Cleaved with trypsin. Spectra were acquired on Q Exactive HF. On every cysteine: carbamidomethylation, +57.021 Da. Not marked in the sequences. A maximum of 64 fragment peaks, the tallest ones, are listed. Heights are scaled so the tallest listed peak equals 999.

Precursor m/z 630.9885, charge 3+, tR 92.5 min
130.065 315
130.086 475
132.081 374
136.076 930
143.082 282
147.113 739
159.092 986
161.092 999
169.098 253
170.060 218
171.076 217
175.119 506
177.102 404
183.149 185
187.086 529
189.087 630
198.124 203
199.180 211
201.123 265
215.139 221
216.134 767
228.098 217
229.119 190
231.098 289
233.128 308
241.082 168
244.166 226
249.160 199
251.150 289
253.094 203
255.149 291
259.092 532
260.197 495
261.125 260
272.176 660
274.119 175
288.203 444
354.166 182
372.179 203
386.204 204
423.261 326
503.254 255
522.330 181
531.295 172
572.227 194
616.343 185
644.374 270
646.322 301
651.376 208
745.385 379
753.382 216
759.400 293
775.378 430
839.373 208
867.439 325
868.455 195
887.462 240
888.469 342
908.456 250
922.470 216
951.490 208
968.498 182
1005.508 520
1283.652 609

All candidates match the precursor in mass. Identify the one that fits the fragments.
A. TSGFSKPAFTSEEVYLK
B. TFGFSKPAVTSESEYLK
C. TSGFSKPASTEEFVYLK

It's A: TSGFSKPAFTSEEVYLK. A count of matched b and y ions gives 9 for A, 3 for B and 6 for C.

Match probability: 0.99
Peaks accounted for: 130.086 = y1-NH3; 136.076 = Y immonium; 147.113 = y1; 161.092 = a2; 171.076 = b2-H2O; 189.087 = b2; 228.098 = b3-H2O; 260.197 = y2; 423.261 = y3; 522.330 = y4; 651.376 = y5; 867.439 = y7; 968.498 = y8; 1283.652 = y11